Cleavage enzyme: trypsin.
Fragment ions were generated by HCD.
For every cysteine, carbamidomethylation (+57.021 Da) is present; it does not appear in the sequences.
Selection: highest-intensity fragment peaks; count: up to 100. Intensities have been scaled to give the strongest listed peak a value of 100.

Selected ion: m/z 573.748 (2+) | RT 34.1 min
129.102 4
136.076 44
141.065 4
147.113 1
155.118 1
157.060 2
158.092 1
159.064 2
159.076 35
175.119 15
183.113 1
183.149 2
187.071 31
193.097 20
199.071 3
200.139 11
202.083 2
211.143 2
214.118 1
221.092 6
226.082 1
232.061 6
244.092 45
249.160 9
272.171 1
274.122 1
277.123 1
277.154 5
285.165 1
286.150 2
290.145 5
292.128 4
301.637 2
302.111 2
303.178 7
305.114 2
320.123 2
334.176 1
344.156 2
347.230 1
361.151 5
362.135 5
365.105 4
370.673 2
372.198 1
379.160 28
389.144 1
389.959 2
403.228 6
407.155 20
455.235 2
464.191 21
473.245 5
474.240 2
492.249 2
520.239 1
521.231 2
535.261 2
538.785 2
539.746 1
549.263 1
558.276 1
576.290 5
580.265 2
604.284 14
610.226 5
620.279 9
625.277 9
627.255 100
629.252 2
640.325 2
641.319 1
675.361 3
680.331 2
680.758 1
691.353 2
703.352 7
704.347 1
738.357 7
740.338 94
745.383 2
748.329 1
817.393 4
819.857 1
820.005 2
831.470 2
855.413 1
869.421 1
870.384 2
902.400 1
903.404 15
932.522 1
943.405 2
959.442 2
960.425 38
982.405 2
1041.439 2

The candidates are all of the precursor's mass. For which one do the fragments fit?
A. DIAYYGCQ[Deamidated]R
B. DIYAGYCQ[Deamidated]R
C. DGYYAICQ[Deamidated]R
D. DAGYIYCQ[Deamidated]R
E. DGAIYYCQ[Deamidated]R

D fits best. How many b and y ions match? 2 for A, 4 for B, 2 for C, 11 for D and 6 for E.

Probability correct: 99%
Marked peaks: imm. Y 136.076 | y(1)-NH3 158.092 | a(2) 159.076 | y(1) 175.119 | b(2) 187.071 | internal-GY-CO 193.097 | internal-GY 221.092 | b(3)-H2O 226.082 | b(3) 244.092 | internal-YI-CO 249.160 | internal-YI 277.154 | y(2)-H2O 286.150 | internal-AGY 292.128 | internal-GYI 334.176 | y(5)(2+) 370.673 | a(4) 379.160 | b(4)-H2O 389.144 | b(4) 407.155 | y(3) 464.191 | b(5) 520.239 | y(4)-NH3 610.226 | y(4) 627.255 | y(5) 740.338 | y(6) 903.404 | y(7)-NH3 943.405 | y(7) 960.425